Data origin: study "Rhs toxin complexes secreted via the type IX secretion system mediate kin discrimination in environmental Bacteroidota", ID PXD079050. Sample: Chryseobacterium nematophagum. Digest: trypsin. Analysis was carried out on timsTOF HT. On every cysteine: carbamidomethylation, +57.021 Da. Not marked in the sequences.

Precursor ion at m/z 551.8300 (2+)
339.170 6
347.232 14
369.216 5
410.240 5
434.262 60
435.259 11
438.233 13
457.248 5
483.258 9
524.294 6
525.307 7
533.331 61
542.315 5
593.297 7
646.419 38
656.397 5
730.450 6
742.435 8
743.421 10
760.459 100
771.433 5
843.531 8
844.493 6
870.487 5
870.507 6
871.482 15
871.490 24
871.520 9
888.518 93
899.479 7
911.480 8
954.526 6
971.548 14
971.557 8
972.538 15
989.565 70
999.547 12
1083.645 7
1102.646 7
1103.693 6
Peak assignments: {"y3": 347.232, "y4": 434.262, "y5": 533.331, "y6": 646.419, "y7": 760.459, "y8": 888.518, "y9": 989.565, "y8-H2O": 870.507, "y8-NH3": 871.490, "y9-H2O": 971.548, "y9-NH3": 972.538, "prec": 1102.646}
Interpretation: ITQNLVSSLK - secure, 99%
Modifications: none | Monoisotopic mass: 1101.6394 Da | Mass error: +5.5 ppm | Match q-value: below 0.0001 | Source protein: Outer membrane protein assembly factor BamA (bamA, A0A3M7TE86) | Protein's organism: Chryseobacterium nematophagum | Precursor neutral mass: 1101.645 Da